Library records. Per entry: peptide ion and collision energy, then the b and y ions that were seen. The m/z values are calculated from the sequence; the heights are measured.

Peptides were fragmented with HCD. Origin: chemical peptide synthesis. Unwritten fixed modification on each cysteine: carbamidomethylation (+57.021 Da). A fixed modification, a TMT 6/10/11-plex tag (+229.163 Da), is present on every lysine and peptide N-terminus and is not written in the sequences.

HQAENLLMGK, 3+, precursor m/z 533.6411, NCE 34
	248.147 / 7 [b2++]
	282.672 / 2 [y3++]
	283.666 / 9 [b3++]
	348.187 / 18 [b4++]
	367.229 / 6 [b1]
	376.276 / 6 [y1]
	405.209 / 100 [b5++]
	433.297 / 50 [y2]
	461.751 / 37 [b6++]
	495.288 / 6 [b2]
	564.338 / 50 [y3]
	566.325 / 6 [b3]
	677.422 / 13 [y4]
	695.367 / 4 [b4]
	809.410 / 11 [b5]
	922.494 / 5 [b6]
	1035.578 / 1 [b7]

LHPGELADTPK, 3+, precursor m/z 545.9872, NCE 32
	237.168 / 20 [y2++]
	240.660 / 2 [b2++]
	287.692 / 3 [y3++]
	289.187 / 2 [b3++]
	317.697 / 17 [b4++]
	343.254 / 15 [b1]
	376.276 / 20 [y1]
	382.219 / 100 [b5++]
	438.761 / 45 [b6++]
	473.328 / 97 [y2]
	474.279 / 13 [b7++]
	480.313 / 79 [b2]
	531.793 / 43 [b8++]
	574.376 / 30 [y3]
	578.824 / 5 [y9++]
	582.317 / 5 [b9++]
	634.387 / 3 [b4]
	689.403 / 33 [y4]
	760.440 / 25 [y5]
	763.430 / 14 [b5]
	873.524 / 6 [y6]
	876.514 / 4 [b6]
	947.551 / 3 [b7]
	1002.567 / 2 [y7]
	1059.588 / 1 [y8]
	1062.578 / 4 [b8]
	1163.626 / 1 [b9]

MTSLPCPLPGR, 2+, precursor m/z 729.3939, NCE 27
	175.119 / 25 [y1]
	329.193 / 46 [y3]
	361.211 / 74 [b1]
	462.258 / 24 [b2]
	539.330 / 17 [y5]
	549.290 / 36 [b3]
	662.374 / 100 [b4]
	699.361 / 9 [y6]
	796.413 / 94 [y7]
	909.497 / 11 [y8]
	919.458 / 25 [b6]
	996.530 / 12 [y9]
	1097.577 / 35 [y10]
	1129.595 / 30 [b8]

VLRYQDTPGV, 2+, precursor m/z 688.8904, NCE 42
	118.086 / 2 [y1]
	175.108 / 4 [y2]
	272.160 / 62 [y3]
	329.239 / 31 [b1]
	373.208 / 3 [y4]
	442.323 / 20 [b2]
	445.276 / 14 [b5++]
	502.790 / 100 [b6++]
	553.314 / 7 [b7++]
	598.424 / 6 [b3]
	601.840 / 2 [b8++]
	630.351 / 4 [b9++]
	761.487 / 5 [b4]
	889.546 / 3 [b5]
	935.458 / 2 [y8]
	1004.573 / 27 [b6]
	1048.542 / 4 [y9]
	1105.620 / 4 [b7]

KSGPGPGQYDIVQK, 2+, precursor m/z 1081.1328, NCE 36
	376.276 / 90 [y1]
	504.334 / 94 [y2]
	520.319 / 3 [b7++]
	584.348 / 13 [b8++]
	587.428 / 100 [b1]
	603.403 / 56 [y3]
	638.859 / 3 [y9++]
	665.880 / 7 [b9++]
	674.460 / 44 [b2]
	716.487 / 79 [y4]
	723.393 / 94 [b10++]
	731.482 / 48 [b3]
	779.935 / 26 [b11++]
	828.534 / 4 [b4]
	829.469 / 17 [b12++]
	831.514 / 29 [y5]
	885.556 / 35 [b5]
	893.499 / 10 [b13++]
	994.577 / 24 [y6]
	1039.630 / 14 [b7]
	1122.636 / 7 [y7]
	1167.689 / 25 [b8]
	1179.657 / 7 [y8]
	1276.710 / 32 [y9]
	1330.752 / 14 [b9]
	1333.731 / 9 [y10]
	1430.784 / 26 [y11]
	1445.779 / 84 [b10]
	1487.806 / 19 [y12]
	1558.863 / 24 [b11]
	1574.838 / 31 [y13]
	1657.931 / 22 [b12]
	1785.990 / 10 [b13]

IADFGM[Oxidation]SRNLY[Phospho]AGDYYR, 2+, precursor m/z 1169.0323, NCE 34
	175.119 / 26 [y1]
	343.254 / 23 [b1]
	414.291 / 14 [b2]
	501.246 / 15 [y3]
	529.318 / 100 [b3]
	676.387 / 8 [b4]
	685.798 / 2 [y10++]
	729.314 / 1 [y11++]
	733.408 / 6 [b5]
	744.331 / 1 [y6]
	832.889 / 9 [b12++]
	880.444 / 1 [b6]
	904.877 / 14 [y14++]
	987.361 / 7 [y7]
	997.909 / 1 [y16++]
	1081.976 / 2 [b16++]
	1100.445 / 6 [y8]
	1123.577 / 1 [b8]
	1214.488 / 5 [y9]
	1370.589 / 1 [y10]

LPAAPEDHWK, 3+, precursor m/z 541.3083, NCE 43
	343.254 / 100 [b1]
	350.211 / 16 [y3++]
	376.276 / 96 [y1]
	407.724 / 5 [y4++]
	440.307 / 11 [b2]
	472.245 / 2 [y5++]
	511.344 / 55 [b3]
	520.772 / 14 [y6++]
	530.785 / 2 [b8++]
	556.290 / 4 [y7++]
	562.355 / 98 [y2]
	582.381 / 60 [b4]
	591.809 / 1 [y8++]
	640.335 / 2 [y9++]
	699.414 / 15 [y3]
	808.477 / 3 [b6]
	814.441 / 4 [y4]
	923.504 / 13 [b7]
	943.484 / 2 [y5]
	1040.536 / 4 [y6]

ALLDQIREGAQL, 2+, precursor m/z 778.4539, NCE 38
	132.102 / 2 [y1]
	260.160 / 8 [y2]
	301.207 / 76 [b1]
	414.291 / 56 [b2]
	517.262 / 2 [y5]
	520.327 / 16 [b7++]
	527.375 / 28 [b3]
	584.848 / 10 [b8++]
	613.359 / 8 [b9++]
	642.402 / 100 [b4]
	648.877 / 13 [b10++]
	673.363 / 14 [y6]
	712.907 / 26 [b11++]
	770.461 / 61 [b5]
	786.447 / 12 [y7]
	883.545 / 20 [b6]
	914.505 / 79 [y8]
	1029.532 / 29 [y9]
	1142.616 / 34 [y10]
	1255.700 / 27 [y11]

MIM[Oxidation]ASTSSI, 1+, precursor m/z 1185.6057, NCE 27
	361.211 / 53 [b1]
	474.295 / 100 [b2]
	621.330 / 67 [b3]
	692.367 / 49 [b4]
	779.399 / 54 [b5]
	825.402 / 16 [y8]
	880.447 / 70 [b6]
	967.479 / 66 [b7]
	1054.511 / 51 [b8]

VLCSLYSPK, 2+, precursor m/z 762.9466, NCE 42
	329.239 / 87 [b1]
	376.276 / 35 [y1]
	442.323 / 34 [b2]
	473.328 / 100 [y2]
	560.361 / 28 [y3]
	602.353 / 22 [b3]
	689.385 / 29 [b4]
	723.424 / 11 [y4]
	802.469 / 20 [b5]
	836.508 / 3 [y5]
	923.540 / 4 [y6]
	965.533 / 10 [b6]
	1052.565 / 6 [b7]
	1083.571 / 3 [y7]
	1196.655 / 2 [y8]

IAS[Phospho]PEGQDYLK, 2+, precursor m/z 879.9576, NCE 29
	343.254 / 61 [b1]
	376.276 / 54 [y1]
	414.291 / 35 [b2]
	489.360 / 16 [y2]
	581.290 / 2 [b3]
	589.816 / 2 [y8++]
	652.423 / 63 [y3]
	767.450 / 13 [y4]
	807.385 / 10 [b5]
	864.407 / 3 [b6]
	895.509 / 7 [y5]
	952.530 / 28 [y6]
	992.465 / 3 [b7]
	1081.573 / 5 [y7]
	1107.492 / 9 [b8]
	1178.625 / 100 [y8]
	1270.555 / 3 [b9]
	1345.624 / 3 [y9]
	1416.661 / 3 [y10]

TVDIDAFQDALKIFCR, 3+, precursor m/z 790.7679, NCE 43
	175.119 / 34 [y1]
	331.218 / 46 [b1]
	335.150 / 13 [y2]
	430.286 / 18 [b2]
	476.784 / 4 [y5++]
	482.218 / 16 [y3]
	533.326 / 5 [y6++]
	545.313 / 100 [b3]
	568.844 / 51 [y7++]
	595.302 / 16 [y4]
	626.358 / 5 [y8++]
	658.397 / 17 [b4]
	690.387 / 4 [y9++]
	763.921 / 3 [y10++]
	773.424 / 79 [b5]
	799.440 / 13 [y11++]
	844.461 / 39 [b6]
	856.953 / 3 [y12++]
	888.501 / 4 [b12++]
	913.495 / 4 [y13++]
	952.560 / 6 [y5]
	991.530 / 9 [b7]
	1018.577 / 1 [b14++]
	1020.543 / 1 [y15++]
	1065.644 / 3 [y6]
	1098.592 / 2 [b15++]
	1136.681 / 10 [y7]
	1234.615 / 8 [b9]
	1251.708 / 5 [y8]
	1305.652 / 2 [b10]
	1379.767 / 4 [y9]
	1597.872 / 1 [y11]